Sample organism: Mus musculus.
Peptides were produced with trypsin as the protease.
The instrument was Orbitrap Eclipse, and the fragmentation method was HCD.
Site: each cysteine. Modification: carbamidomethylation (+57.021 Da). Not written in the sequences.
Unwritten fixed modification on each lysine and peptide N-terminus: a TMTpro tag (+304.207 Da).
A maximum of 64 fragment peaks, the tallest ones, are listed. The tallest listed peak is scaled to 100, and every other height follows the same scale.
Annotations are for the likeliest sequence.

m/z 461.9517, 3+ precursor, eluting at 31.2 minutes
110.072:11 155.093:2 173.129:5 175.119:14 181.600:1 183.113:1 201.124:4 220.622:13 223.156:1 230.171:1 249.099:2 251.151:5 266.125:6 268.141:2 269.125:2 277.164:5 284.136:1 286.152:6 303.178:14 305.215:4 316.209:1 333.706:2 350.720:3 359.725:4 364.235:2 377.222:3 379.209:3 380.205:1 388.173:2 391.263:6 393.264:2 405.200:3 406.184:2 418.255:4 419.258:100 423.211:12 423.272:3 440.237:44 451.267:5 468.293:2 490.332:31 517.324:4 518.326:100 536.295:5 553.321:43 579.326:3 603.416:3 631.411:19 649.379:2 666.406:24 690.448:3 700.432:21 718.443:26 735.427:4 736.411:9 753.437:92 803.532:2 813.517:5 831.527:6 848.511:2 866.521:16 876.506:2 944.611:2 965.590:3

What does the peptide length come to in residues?
Residue count: 9.

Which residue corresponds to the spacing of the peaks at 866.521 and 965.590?
That is a gap of 99.069, so it matches valine (V) (residue mass 99.068).

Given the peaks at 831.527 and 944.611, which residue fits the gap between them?
The gap is 113.084, which matches leucine or isoleucine (L/I), residue mass 113.084.

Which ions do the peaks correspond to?
175.119 y1 +R | 303.178 y2 +Q | 440.237 y3 +H | 220.622 y3 2+ | 553.321 y4 +L | 277.164 y4 2+ | 666.406 y5 +L | 333.706 y5 2+ | 753.437 y6 +S | 377.222 y6 2+ | 866.521 y7 +L | 965.590 y8 +V | 419.258 b1 +N | 518.326 b2 +V | 631.411 b3 +L | 718.443 b4 +S | 831.527 b5 +L | 944.611 b6 +L | 286.152 y2-NH3 | 423.211 y3-NH3 | 536.295 y4-NH3 | 649.379 y5-NH3 | 735.427 y6-H2O | 736.411 y6-NH3 | 848.511 y7-H2O | 700.432 b4-H2O | 813.517 b5-H2O | 391.263 a1 | 490.332 a2 | 603.416 a3 | 690.448 a4 | 803.532 a5 | 173.129 int(LS-CO) | 183.113 int(LS-H2O) | 201.124 int(LS) | 223.156 int(LH-CO) | 251.151 int(LH) | 266.125 int(HQ) | 364.235 int(LLH) | 379.209 int(LHQ) | 451.267 int(SLLH) | 110.072 Imm-H | 305.215 whole tag

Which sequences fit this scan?
NVLSLLHQR (prob. 99%)

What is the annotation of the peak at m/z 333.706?
m/z 333.706 corresponds to y5 2+, i.e. the last 5 residues (LLHQR), charge 2+.

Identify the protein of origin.
Peroxisomal membrane protein PMP34 (Slc25a17, O70579), residues 249 to 257.